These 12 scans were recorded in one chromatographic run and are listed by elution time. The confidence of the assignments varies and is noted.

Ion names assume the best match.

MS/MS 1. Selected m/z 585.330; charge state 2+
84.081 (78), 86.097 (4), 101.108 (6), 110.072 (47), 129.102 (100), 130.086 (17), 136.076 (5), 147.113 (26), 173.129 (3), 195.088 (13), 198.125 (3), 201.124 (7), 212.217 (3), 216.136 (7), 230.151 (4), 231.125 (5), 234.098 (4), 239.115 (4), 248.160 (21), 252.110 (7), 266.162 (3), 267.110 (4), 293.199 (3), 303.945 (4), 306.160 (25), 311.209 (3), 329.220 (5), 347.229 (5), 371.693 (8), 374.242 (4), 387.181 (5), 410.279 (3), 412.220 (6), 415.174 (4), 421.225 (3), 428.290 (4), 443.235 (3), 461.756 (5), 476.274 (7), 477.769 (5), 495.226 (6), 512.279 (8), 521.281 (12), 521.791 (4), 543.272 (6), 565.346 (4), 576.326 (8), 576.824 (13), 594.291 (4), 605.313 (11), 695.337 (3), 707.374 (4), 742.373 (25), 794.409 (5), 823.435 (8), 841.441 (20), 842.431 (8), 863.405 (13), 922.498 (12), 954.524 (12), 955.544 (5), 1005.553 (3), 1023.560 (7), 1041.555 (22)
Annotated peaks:
y1: 147.113
y2: 248.160
y3: 347.229
y4: 476.274
y5: 605.313
y6: 742.373
y6++: 371.693
y7: 841.441
y7++: 421.225
y8: 954.524
y8++: 477.769
y9: 1041.555
y9++: 521.281
b2: 216.136
b3: 329.220
b4: 428.290
b5: 565.346
b7: 823.435
b7++: 412.220
b8: 922.498
b8++: 461.756
b9: 1023.560
b9++: 512.279
y1-H2O: 129.102
y1-NH3: 130.086
y2-H2O: 230.151
b2-H2O: 198.125
b3-H2O: 311.209
b4-H2O: 410.279
b9-H2O: 1005.553
a1: 101.108
parent-H2O++: 576.326
parent-NH3++: 576.824
SI-CO internal: 173.129
SI internal: 201.124
HE-CO internal: 239.115
HE internal: 267.110
immonium K-NH3: 84.081
immonium L/I: 86.097
immonium H: 110.072
Candidate peptides: {"KSIVHEEVTK": "99%"}
Molecular formula: C51H88N14O17

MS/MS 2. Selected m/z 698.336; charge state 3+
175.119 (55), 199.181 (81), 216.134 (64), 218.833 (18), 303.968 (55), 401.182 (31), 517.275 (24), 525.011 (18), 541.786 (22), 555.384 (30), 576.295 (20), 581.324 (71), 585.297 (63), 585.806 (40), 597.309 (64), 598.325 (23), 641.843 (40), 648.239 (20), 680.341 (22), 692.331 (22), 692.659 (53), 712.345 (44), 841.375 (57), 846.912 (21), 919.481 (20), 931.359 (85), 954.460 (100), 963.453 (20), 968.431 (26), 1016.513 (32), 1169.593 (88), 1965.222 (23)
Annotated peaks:
y1: 175.119
y8++: 517.275
y9++: 581.324
y16++: 968.431
b3: 401.182
b5: 648.239
b8: 931.359
y8-NH3: 1016.513
parent-NH3+++: 692.331
parent-NH3+++ 13C: 692.659
Candidate peptides: {"REDC[Carbamidomethyl]SPADKPYIEEARR via the M+1 peak": "90%"}
Molecular formula: C86H138N28O31S

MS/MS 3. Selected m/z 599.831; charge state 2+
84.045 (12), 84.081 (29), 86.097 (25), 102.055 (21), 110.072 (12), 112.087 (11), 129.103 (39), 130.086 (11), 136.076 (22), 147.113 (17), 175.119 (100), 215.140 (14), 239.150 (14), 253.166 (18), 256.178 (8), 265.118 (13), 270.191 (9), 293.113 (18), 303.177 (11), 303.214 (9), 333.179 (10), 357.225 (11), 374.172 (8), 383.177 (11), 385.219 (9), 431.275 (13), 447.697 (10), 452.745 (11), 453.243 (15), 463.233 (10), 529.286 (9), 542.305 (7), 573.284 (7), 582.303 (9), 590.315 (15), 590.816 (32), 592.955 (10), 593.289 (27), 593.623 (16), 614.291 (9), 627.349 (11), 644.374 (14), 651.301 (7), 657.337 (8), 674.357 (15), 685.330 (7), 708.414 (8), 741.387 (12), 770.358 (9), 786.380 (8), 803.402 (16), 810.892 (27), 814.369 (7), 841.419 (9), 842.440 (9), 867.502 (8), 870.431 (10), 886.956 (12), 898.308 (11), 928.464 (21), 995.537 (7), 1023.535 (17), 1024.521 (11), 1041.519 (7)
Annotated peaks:
y1: 175.119
y6: 841.419
y7: 928.464
b2: 270.191
b3: 357.225
b6: 708.414
b8: 1023.535
b2-NH3: 253.166
a8: 995.537
parent-H2O++: 590.315
parent-NH3++: 590.816
immonium E-H2O: 84.045
immonium L/I: 86.097
immonium E: 102.055
immonium H: 110.072
immonium R-NH3: 112.087
Candidate peptides: {"LRSHTIWER via the M+1 peak": "95%"}
Molecular formula: C53H84N18O14

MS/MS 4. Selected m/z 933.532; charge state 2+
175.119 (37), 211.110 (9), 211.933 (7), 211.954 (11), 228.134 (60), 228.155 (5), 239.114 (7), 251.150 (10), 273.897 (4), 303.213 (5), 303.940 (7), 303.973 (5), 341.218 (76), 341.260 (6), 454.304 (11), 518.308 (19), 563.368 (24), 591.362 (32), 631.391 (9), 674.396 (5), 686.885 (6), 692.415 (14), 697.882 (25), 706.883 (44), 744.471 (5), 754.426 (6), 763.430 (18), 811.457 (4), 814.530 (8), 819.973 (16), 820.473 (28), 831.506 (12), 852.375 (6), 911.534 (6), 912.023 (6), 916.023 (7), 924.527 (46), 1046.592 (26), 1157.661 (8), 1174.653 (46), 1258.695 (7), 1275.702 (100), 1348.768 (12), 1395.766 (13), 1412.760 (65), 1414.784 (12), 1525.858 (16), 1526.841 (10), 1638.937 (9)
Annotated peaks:
y5: 631.391
y6: 744.471
y7: 831.506
y9: 1046.592
y10: 1174.653
y11: 1275.702
y12: 1412.760
y12++: 706.883
y13: 1525.858
y13++: 763.430
y14: 1638.937
y14++: 819.973
b2: 228.134
b3: 341.218
b4: 454.304
b5: 591.362
b6: 692.415
b7: 820.473
b12: 1348.768
y11-NH3: 1258.695
y12-H2O++: 697.882
y13-H2O++: 754.426
y14-NH3++: 811.457
b2-NH3: 211.110
b6-H2O: 674.396
a5: 563.368
parent-H2O++: 924.527
HT internal: 239.114
LH internal: 251.150
Candidate peptides: {"VQLLHTQNTSLINT[Formyl]KK": "60%", "VQLLHTQNTSLINTK[Formyl]K": "30%"}
These differ only in where the modification sits.

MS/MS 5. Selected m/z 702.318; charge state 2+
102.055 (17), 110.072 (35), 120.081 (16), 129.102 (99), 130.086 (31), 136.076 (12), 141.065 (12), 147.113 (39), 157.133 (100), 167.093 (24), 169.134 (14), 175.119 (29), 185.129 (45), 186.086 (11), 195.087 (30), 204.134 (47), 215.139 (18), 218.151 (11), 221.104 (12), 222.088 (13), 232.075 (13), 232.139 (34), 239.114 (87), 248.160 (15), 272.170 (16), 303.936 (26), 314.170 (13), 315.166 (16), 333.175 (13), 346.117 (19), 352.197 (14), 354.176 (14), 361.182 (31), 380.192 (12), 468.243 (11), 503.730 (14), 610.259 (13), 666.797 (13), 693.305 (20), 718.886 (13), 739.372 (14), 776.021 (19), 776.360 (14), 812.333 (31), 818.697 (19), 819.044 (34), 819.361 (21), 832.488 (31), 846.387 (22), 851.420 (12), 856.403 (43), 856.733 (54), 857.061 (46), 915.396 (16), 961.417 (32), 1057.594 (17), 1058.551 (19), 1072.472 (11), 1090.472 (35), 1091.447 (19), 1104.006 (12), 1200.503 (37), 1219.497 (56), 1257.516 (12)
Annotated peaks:
y1: 147.113
y2: 204.134
y4: 468.243
y8: 961.417
y9: 1090.472
y10: 1219.497
y10++: 610.259
y11++: 666.797
b2: 185.129
b3: 314.170
b10: 1200.503
b11: 1257.516
y1-H2O: 129.102
y1-NH3: 130.086
y9-H2O: 1072.472
a2: 157.133
parent-H2O++: 693.305
immonium E: 102.055
immonium Y: 136.076
Candidate peptides: {"ALEESNYELEGK plus a sodium ion in place of a proton (+21.982 Da), site not determined": "90%"}

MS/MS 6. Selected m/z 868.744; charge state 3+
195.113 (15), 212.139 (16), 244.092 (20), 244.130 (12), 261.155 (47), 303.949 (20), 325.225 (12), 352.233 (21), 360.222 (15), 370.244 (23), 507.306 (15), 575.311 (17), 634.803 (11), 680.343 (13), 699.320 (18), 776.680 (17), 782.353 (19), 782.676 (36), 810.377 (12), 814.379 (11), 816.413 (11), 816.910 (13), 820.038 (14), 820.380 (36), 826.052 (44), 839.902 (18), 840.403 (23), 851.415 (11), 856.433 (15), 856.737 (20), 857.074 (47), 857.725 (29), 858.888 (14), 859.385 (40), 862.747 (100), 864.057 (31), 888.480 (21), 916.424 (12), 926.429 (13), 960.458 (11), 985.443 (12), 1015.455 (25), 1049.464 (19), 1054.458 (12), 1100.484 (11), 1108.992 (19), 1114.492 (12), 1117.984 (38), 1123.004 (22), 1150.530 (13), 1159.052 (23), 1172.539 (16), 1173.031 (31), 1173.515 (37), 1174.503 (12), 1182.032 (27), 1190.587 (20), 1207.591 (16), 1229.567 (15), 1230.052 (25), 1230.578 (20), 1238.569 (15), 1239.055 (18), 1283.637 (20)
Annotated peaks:
y2: 261.155
y3: 360.222
y5: 575.311
y8: 888.480
y11++: 634.803
y12++: 699.320
y18++: 1049.464
y19++: 1117.984
y20++: 1182.032
y21++: 1238.569
b3: 370.244
b4: 507.306
b10: 1207.591
b14++: 858.888
b17++: 1015.455
b19++: 1123.004
b20++: 1172.539
b21++: 1229.567
y2-NH3: 244.130
y19-H2O++: 1108.992
y20-H2O++: 1173.031
y20-NH3++: 1173.515
y21-NH3++: 1230.052
b3-H2O: 352.233
b10-NH3: 1190.587
b19-NH3++: 1114.492
parent-H2O+++: 862.747
Candidate peptides: {"KIQHELEEAEERADIAESQVNK with a calcium ion in place of two protons (+37.947 Da); the site is not settled": "45%", "KLQHELEEAEERADIAESQVNK with a calcium ion in place of two protons (+37.947 Da) (unlocalised)": "45%"}
Mass alone cannot separate the I and L versions.

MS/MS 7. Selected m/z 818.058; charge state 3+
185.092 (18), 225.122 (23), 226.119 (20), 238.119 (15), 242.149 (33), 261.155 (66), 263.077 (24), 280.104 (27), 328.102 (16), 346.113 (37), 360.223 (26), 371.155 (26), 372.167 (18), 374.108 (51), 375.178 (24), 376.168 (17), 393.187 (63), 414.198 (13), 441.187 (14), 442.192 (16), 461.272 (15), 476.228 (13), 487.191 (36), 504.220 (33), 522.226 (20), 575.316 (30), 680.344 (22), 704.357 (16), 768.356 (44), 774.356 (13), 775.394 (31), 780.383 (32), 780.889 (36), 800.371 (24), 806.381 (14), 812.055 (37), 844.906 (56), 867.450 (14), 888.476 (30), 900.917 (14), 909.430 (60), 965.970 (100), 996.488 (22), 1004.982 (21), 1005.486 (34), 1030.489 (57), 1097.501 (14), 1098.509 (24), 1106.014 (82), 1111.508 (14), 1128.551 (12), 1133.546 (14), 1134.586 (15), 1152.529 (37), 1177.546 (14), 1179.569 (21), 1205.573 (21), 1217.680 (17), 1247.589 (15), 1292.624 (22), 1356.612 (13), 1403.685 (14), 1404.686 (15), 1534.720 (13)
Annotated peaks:
y2: 261.155
y3: 360.223
y5: 575.316
y6: 704.357
y7: 775.394
y8: 888.476
y12++: 680.344
y14++: 780.383
y15++: 844.906
y16++: 909.430
y17++: 965.970
y18++: 1030.489
b3: 393.187
b4: 522.226
y16-NH3++: 900.917
b2-H2O: 238.119
b3-H2O: 375.178
b4-H2O: 504.220
parent-H2O+++: 812.055
y14++ 13C: 780.889
Candidate peptides: {"[Formyl]-VQHELEEAEERADIAESQVNK": "80%"}

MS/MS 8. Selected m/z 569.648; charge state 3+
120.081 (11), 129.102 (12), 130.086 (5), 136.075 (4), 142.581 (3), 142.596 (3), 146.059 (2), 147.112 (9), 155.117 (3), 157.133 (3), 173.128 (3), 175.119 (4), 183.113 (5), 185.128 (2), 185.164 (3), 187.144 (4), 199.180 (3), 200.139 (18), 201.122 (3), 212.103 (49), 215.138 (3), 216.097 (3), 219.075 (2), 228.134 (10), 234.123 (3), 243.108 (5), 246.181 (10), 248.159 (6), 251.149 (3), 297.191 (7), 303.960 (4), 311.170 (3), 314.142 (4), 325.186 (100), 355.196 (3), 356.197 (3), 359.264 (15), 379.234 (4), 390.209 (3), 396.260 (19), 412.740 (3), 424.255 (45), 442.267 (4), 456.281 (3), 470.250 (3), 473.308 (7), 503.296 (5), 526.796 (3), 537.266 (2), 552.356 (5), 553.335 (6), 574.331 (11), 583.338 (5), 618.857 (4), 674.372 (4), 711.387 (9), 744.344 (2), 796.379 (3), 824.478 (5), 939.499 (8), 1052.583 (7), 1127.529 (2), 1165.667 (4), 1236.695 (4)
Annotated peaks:
y1: 147.112
y8: 939.499
y8++: 470.250
y9: 1052.583
y9++: 526.796
y10: 1165.667
y10++: 583.338
y11: 1236.695
y11++: 618.857
y1-NH3: 130.086
y10-H2O++: 574.331
Candidate peptides: {"DINKAILDDLLKLGK plus a calcium ion in place of two protons (+37.947 Da), site not determined": "40%"}

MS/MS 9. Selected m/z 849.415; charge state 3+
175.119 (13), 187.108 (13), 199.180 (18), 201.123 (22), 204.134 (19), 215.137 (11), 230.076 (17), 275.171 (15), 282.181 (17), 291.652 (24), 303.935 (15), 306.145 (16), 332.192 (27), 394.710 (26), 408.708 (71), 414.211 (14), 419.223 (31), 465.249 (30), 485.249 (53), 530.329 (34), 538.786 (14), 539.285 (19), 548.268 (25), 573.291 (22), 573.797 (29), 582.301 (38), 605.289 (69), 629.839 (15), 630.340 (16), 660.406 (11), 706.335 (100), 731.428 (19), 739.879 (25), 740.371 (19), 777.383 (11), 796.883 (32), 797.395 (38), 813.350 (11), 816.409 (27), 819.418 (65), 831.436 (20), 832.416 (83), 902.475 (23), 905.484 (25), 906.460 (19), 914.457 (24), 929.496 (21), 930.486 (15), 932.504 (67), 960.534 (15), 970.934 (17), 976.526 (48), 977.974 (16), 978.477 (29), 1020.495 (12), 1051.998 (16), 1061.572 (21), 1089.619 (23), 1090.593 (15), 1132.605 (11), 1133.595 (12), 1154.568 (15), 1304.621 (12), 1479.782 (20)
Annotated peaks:
y5: 530.329
y7: 831.436
y8: 902.475
y11: 1304.621
b2: 230.076
Candidate peptides: {"NDGGSPVTHYIVEC[Carbamidomethyl]LAWDPTGKK via the M+2 peak": "60%"}

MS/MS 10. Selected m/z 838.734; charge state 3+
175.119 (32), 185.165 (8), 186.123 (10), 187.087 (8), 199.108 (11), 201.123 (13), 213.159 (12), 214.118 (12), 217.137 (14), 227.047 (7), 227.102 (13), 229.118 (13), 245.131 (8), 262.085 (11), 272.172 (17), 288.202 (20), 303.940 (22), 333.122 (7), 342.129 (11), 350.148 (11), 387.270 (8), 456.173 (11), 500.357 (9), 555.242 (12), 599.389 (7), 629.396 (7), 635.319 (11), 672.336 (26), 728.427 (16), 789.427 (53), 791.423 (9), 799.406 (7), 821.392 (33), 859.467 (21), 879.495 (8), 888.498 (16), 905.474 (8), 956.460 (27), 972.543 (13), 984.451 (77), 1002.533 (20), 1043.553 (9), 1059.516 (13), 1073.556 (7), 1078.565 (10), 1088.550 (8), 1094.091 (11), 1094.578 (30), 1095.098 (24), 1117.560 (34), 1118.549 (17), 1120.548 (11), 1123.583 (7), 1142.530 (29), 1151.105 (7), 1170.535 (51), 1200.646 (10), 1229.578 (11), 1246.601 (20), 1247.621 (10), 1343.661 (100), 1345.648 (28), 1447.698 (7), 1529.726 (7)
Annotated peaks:
y1: 175.119
y2: 288.202
y3: 387.270
y4: 500.357
y5: 629.396
y6: 789.427
y7: 888.498
y8: 1002.533
y9: 1117.560
y10: 1246.601
y11: 1343.661
y11++: 672.336
y12: 1529.726
b5: 635.319
b6: 821.392
b7: 984.451
b8: 1170.535
y10-NH3: 1229.578
a7: 956.460
LV-CO internal: 185.165
NV-CO internal: 186.123
PE-CO internal: 199.108
LV internal: 213.159
NV internal: 214.118
PE internal: 227.102
PED internal: 342.129
YW internal: 350.148
PEDN internal: 456.173
PEDNV internal: 555.242
Candidate peptides: {"SDRIYWYWPEDNVC[Carbamidomethyl]ELVIR via the M+1 peak": "99%"}
Molecular formula: C115H165N29O33S

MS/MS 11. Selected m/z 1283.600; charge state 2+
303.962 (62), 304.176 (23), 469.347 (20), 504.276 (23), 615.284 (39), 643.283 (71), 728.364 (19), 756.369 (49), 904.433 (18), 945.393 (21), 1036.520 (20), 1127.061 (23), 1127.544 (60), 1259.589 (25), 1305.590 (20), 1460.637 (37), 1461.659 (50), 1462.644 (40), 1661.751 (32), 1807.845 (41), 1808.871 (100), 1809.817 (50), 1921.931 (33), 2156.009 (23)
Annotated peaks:
y16: 1921.931
b6: 643.283
b7: 756.369
Candidate peptides: {"LAPNSC[Carbamidomethyl]LPATSRQMM[Oxidation]ELSQEER via the M+2 peak": "30%", "LAPNSC[Carbamidomethyl]LPATSRQM[Oxidation]MELSQEER via the M+2 peak": "25%"}
These differ only in where the modification sits.

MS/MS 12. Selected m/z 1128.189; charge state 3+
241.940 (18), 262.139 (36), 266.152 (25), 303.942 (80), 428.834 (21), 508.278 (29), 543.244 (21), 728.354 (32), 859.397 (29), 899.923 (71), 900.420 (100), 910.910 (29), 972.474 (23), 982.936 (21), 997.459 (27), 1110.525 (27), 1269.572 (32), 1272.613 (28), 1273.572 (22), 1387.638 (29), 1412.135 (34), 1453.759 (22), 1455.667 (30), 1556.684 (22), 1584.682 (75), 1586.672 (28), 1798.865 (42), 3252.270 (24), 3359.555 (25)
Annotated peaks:
y2: 262.139
y4: 508.278
y6: 728.354
y7: 859.397
y8: 972.474
y12: 1272.613
y17: 1798.865
y17++: 899.923
b12: 1269.572
b13: 1455.667
b14: 1584.682
y17++ 13C: 900.420
Candidate peptides: {"VADTSSTTIELEWEPPAFNGGGEIMGYFVDK, carrying a sodium ion in place of a proton (+21.982 Da) at an undetermined site": "40%"}

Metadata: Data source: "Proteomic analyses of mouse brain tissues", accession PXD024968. Sampled organism(s): Mus musculus. Protease: trypsin. Which instrument and fragmentation? Q Exactive HF and HCD.